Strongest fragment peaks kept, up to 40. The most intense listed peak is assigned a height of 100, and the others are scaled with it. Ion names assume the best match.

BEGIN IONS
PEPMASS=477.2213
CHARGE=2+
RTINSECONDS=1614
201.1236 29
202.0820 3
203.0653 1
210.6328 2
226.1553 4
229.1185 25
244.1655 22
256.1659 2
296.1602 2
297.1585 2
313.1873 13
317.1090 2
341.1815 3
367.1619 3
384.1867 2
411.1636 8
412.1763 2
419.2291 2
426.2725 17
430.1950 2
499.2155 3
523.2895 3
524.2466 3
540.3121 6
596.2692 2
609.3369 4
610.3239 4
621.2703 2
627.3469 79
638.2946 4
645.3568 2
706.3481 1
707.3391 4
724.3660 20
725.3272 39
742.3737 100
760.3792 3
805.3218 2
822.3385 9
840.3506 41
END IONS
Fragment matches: y2 +PK (244.1655), y3 +S(+79.97) (411.1636), y4 +I (524.2466), y5 +N (638.2946), y6 +S (725.3272), y7 +D (840.3506), b2 +ID (229.1185), b4 +SN (430.1950), y2-18 (226.1553), y3-98 (313.1873), y4-98 (426.2725), y5-98 (540.3121), y5-17 (621.2703), y6-98 (627.3469), y7-98 (742.3737), y7-18 (822.3385), b4-18 (412.1763), a2 (201.1236), int(SN) (202.0820), int(DS) (203.0653), int(DSN) (317.1090)
Proposed sequence: IDSNIS(+79.97)PK
Confidence: 0.99
Modifications: phosphorylation on S6; Formula: C37H65N10O17P; Theoretical neutral mass: 952.4267 Da; Precursor error: +1.4 ppm; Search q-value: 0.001; Source protein: ESF1 homolog (ESF1, Q9H501); Residues: 148-155; Taxon: Homo sapiens; Neutral mass: 952.428 Da

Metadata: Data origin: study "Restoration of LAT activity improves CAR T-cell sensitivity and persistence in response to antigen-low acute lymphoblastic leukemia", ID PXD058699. Species sampled: Homo sapiens. Experimental condition: strain: Jurkat (CD22BBz CAR clone) co-incubated with NALM6; material: cells; time: 15 min co-incubation; extract: phosphopeptides (TiO2 and Fe-NTA enrichment); fraction: high pH fraction 5. Digestion protease: trypsin. Run on Q Exactive HF-X, fragmented with HCD.